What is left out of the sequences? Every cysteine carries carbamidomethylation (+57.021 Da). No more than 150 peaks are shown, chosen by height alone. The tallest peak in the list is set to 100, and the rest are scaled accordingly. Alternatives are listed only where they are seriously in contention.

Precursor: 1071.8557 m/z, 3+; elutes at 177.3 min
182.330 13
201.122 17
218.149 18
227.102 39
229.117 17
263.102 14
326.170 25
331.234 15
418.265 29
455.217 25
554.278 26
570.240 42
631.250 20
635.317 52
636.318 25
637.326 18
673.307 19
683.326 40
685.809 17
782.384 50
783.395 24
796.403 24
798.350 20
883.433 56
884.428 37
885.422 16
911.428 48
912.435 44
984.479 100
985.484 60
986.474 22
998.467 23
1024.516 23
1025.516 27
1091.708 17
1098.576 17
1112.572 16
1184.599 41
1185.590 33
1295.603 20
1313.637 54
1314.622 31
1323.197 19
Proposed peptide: LDPEVEDILSDIAEDFVESITTFGCSLAK
Est. probability: 99%
Modified residues: only the fixed ones
Monoisotopic mass: 3212.5323 Da
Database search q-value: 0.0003
Residues whose order the peaks leave open: L1-D2, S10-V17, S19-I20, G24-C25, A28-K29
Peak annotations:
201.122 a2
218.149 y2
227.102 internal PE
229.117 b2
263.102 internal DF
326.170 b3
331.234 y3
418.265 y4
455.217 b4
554.278 b5
570.240 internal PEVED
635.317 y6
636.318 y6 M+1
637.326 y6 M+2
683.326 b6
782.384 y7
798.350 b7
883.433 y8
911.428 b8
912.435 b8 M+1
984.479 y9
985.484 y9 M+1
1024.516 b9
1025.516 b9 M+1
1184.599 y11
1313.637 y12

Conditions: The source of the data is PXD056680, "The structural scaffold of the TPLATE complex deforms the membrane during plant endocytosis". This sample is of Arabidopsis thaliana origin. Digestion protease: trypsin.